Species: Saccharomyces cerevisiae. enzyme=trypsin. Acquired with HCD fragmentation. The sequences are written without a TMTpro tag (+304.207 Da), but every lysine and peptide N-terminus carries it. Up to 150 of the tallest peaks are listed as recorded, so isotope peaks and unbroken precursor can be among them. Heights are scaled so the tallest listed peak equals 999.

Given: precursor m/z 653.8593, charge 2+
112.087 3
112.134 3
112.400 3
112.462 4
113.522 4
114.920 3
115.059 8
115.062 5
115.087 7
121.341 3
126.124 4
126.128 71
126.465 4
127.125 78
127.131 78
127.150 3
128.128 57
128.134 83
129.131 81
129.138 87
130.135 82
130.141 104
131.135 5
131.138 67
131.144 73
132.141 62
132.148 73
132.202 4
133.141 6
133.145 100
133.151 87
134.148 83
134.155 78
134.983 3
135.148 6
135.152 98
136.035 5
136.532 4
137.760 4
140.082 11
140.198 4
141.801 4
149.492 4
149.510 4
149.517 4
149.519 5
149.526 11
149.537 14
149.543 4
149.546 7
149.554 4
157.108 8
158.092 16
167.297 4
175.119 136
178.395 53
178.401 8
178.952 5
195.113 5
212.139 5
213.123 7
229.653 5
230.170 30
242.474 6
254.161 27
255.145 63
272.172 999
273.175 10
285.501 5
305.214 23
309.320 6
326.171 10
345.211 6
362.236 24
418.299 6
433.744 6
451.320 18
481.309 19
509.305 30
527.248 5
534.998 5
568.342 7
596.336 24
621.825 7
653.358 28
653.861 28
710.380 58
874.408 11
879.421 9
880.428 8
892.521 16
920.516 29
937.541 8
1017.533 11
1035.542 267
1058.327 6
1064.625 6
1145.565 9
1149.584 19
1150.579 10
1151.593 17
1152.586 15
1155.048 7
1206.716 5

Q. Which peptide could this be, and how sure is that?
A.
  GFSGGPLDPR [99%]

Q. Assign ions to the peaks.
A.
| m/z | ion |
|---|---|
| 272.172 | y2 |
| 1035.542 | b8 |
| 175.119 | y1 |
| 130.141 | reporter |
| 133.145 | reporter |
| 135.152 | reporter |
| 129.138 | reporter |
| 133.151 | reporter |
| 128.134 | reporter |
| 134.148 | reporter |
| 130.135 | reporter |
| 129.131 | reporter |
| 127.125 | reporter |
| 134.155 | reporter |
| 127.131 | reporter |
| 131.144 | reporter |
| 132.148 | reporter |
| 126.128 | reporter |
| 131.138 | reporter |
| 255.145 | y2-NH3 |
| 132.141 | reporter |
| 710.380 | b5 |
| 128.128 | reporter |
| 509.305 | b2 |
| 920.516 | b7 |
| 653.861 | precursor²⁺ |
| 254.161 | y2-H2O |
| 362.236 | b1 |
| 596.336 | b3 |
| 305.214 | whole tag |
| 481.309 | a2 |
| 158.092 | y1-NH3 |
| 892.521 | a7 |
| 1017.533 | b8-H2O |
| 326.171 | int(PLD) |
| 273.175 | y2 M+1 |
| 157.108 | y1-H2O |
| 568.342 | a3 |
| 135.148 | reporter |
| 133.141 | reporter |
| 131.135 | reporter |
| 126.124 | reporter |
| 112.087 | R-NH3 immonium |

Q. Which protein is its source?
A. Large ribosomal subunit protein mL41 (MRPL27, P36526), residues 107 to 116.

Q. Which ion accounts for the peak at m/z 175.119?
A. The signal at m/z 175.119 corresponds to y1, namely the last residue (R), charge 1+.